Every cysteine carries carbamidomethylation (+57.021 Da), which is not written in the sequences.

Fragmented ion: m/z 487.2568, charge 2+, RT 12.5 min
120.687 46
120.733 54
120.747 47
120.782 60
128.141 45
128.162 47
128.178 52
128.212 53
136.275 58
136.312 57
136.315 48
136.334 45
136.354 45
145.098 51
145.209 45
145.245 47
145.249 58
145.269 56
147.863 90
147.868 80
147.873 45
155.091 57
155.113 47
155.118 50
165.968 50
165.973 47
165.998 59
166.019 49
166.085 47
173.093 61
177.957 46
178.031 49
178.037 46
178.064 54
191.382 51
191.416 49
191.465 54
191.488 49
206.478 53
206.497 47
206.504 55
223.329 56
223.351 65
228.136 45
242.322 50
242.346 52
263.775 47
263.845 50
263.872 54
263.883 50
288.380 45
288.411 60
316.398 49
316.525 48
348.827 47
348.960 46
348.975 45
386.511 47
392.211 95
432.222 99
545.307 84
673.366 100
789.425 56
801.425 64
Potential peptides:
- TAQQIEAGR - 0.98
Modifications: none
Theoretical neutral mass: 972.4989 Da
Bond coverage: 4 of 8
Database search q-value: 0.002
Protein match: Large ribosomal subunit protein uL16 (rplP, A0A2C9CHS5)
Residues: 44-52
Species: Kuenenia stuttgartiensis
Termini: one end was not made by the enzyme
Assigned peaks: 673.366 (y6); 432.222 (y4); 392.211 (y7-H2O²⁺); 545.307 (y5); 801.425 (y7); 173.093 (b2); 145.098 (a2)

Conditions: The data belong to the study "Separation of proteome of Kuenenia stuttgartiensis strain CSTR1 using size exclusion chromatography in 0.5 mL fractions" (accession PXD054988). The sample originates from Candidatus Kuenenia stuttgartensis. Sample conditions: run type: fraction series; strain: CSTR1; material: cell extract; extract: size exclusion fraction F3 (0.5 mL); fraction: F3. The digest was prepared with trypsin. The fragmentation method was HCD, and the measurements were made on Orbitrap Fusion.